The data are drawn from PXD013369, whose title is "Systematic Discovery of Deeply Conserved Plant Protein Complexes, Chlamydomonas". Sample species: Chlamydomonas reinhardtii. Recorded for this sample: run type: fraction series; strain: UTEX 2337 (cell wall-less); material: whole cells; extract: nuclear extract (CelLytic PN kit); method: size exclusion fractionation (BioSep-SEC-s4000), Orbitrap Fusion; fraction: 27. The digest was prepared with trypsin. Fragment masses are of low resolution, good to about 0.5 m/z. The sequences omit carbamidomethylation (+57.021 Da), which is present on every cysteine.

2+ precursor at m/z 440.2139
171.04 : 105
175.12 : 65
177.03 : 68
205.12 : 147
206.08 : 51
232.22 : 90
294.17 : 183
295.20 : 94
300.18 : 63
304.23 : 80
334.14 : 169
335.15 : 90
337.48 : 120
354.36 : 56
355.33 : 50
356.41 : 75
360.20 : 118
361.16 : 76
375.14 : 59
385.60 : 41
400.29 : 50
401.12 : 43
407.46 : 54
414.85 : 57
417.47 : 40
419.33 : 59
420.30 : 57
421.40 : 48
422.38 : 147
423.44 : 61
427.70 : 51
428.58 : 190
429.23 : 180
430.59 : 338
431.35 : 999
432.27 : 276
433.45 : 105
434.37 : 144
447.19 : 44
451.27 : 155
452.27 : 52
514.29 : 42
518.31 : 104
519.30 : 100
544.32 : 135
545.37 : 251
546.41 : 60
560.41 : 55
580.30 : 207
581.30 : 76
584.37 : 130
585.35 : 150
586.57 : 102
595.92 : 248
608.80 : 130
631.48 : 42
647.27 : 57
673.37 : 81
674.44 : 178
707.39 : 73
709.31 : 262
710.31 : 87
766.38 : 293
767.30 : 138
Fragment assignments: 175.12 (y1), 304.23 (y2), 451.27 (y3), 580.30 (y4), 709.31 (y5), 766.38 (y6), 171.04 (b2), 300.18 (b3), 429.23 (b4), 431.35 (parent-H2O++), 452.27 (y3 iso1), 581.30 (y4 iso1), 710.31 (y5 iso1), 767.30 (y6 iso1)
Candidates:
* LGEEFER: 99%
Mods: none
Precursor mass error: -0.2 ppm
Intensity explained: 35%
From protein: Cullin-4 (CHLRE_12g516500v5, A0A2K3D3V0)
Taxon: Chlamydomonas reinhardtii